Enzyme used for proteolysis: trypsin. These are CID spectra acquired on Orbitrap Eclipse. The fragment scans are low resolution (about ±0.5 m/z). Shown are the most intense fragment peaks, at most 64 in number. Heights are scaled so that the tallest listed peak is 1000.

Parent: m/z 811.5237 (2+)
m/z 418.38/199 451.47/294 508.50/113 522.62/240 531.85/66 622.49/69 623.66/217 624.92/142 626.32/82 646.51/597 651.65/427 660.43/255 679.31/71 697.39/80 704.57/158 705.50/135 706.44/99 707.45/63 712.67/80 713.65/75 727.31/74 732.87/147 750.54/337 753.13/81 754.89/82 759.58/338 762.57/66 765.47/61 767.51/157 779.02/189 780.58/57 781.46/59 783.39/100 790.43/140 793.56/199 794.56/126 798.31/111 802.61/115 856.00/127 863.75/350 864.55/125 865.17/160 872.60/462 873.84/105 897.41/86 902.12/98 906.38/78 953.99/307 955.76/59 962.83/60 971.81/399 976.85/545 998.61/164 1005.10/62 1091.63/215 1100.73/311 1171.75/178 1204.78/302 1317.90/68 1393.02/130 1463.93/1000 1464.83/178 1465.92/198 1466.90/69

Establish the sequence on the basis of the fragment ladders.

Neutral mass 1621.033 Da (precursor m/z 811.5237, 2+).

y series, read from the C-terminus, beginning at water plus a proton (19.018):
y1 451.47: +432.45 = K(+304.21)
y2 522.62: +71.15 = A
y3 651.65: +129.03 = E
y4 750.54: +98.89 = V
y5 863.75: +113.21 = L/I
y6 976.85: +113.10 = L/I
y7 1091.63: +114.78 = D
y8 1204.78: +113.15 = L/I
Last y ion to MH+: 417.26 = L/I with the terminal +304.21

b ions: N-terminus first, starting mass one proton (1.007):
b1 418.38: +417.37 = L/I with the terminal +304.21
b3 646.51: +228.13 = a gap that fits D + L/I, or E + V, or M + P, or N + N (order open)
b4 759.58: +113.07 = L/I
b5 872.60: +113.02 = L/I
b6 971.81: +99.21 = V
b7 1100.73: +128.92 = E
b8 1171.75: +71.02 = A
From the final b ion to the full peptide (MH+, water subtracted): 432.28 = K(+304.21)

The peptide [+304.2071]-LLDLLVEAK[+304.2071] is the match, with a theoretical mass of 1621.031 Da. Caveat: nothing in these steps tells L from I.

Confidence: very high
Fragment annotation: {"b1+": 418.38, "y1+": 451.47, "y2+": 522.62, "b3+": 646.51, "y3+": 651.65, "y4+": 750.54, "b4+": 759.58, "precursor-H2O++": 802.61, "y5+": 863.75, "b5+": 872.60, "b6+": 971.81, "y6+": 976.85, "y7+": 1091.63, "b7+": 1100.73, "b8+": 1171.75, "y8+": 1204.78}